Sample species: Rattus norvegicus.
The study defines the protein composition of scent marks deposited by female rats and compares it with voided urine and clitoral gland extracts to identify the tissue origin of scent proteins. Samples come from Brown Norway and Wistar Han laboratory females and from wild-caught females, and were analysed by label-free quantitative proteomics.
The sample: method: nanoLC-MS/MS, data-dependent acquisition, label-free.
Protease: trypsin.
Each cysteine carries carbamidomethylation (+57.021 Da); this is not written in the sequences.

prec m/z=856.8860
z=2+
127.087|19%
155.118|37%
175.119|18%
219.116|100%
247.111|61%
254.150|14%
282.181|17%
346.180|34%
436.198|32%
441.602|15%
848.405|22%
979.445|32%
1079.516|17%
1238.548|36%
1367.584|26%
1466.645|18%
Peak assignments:
175.119 → y1 +R
436.198 → y3 +CT
848.405 → y7
979.445 → y8 +M
1238.548 → y10 +CV
1367.584 → y11 +E
1466.645 → y12 +V
247.111 → b2 +M(ox)V
346.180 → b3 +V
282.181 → b3-CH4SO
219.116 → a2
Match: M(ox)VVECVMNNAICTR [near certain, 99%]
Modified residues: oxidation on M1
Formula: C67H117N21O23S4
Error: +3.5 ppm
Share of listed intensity explained: 80%
Bond coverage: 7 of 13
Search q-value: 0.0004
Order not shown by the fragments: M1-V2, C5-V6, N8-I11, C12-T13